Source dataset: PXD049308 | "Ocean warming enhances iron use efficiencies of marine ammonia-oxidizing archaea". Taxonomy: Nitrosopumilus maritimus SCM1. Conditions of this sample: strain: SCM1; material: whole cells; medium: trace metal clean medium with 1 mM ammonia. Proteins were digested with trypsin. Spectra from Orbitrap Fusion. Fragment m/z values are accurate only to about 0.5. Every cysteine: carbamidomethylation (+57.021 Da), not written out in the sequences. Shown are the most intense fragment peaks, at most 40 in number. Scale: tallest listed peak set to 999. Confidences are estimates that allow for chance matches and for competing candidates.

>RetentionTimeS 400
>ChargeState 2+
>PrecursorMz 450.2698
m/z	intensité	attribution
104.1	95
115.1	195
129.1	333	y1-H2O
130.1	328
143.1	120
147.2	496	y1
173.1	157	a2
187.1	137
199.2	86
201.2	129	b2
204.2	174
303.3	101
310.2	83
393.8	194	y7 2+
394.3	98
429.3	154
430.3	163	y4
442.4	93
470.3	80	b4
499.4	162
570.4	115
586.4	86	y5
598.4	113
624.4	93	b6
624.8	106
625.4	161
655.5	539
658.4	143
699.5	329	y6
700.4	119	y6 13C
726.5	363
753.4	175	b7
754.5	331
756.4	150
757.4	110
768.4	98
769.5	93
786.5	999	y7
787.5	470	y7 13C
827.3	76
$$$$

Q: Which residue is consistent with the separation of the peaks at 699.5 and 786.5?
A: Subtraction gives 87.0, which matches the residue mass of serine (S) (87.0).

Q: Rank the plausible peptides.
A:
1. ISLRPGEK, 0.99

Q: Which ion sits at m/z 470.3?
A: The peak at m/z 470.3 is assigned to b4, which represents the first 4 residues (ISLR), charge 1+.

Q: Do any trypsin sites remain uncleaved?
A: No.

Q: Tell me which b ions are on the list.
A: b2, b4, b6 and b7.

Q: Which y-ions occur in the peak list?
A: y1, y4, y5, y6 and y7.